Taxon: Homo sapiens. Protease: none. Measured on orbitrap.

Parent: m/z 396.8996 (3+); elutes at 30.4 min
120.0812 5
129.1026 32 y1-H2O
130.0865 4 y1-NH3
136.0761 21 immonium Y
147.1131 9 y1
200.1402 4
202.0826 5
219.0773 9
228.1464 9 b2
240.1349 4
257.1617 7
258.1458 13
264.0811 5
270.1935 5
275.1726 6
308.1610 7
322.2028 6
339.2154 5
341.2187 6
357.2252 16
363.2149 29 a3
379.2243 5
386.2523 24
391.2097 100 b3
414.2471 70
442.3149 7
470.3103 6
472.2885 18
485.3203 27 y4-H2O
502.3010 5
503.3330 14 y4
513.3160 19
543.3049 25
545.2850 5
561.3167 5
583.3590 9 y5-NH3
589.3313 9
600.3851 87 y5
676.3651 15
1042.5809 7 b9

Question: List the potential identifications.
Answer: RAYPTPLRSK
Match probability: 99%
Apparently also in the isolation window: RLSGVSSNIQK, charge 3, m/z 396.89; its peaks: 270.19: b2, 275.17: y2, 357.23: b3, 414.25: b4, 502.30: y4, 513.32: b5, 589.33: y5, 676.37: y6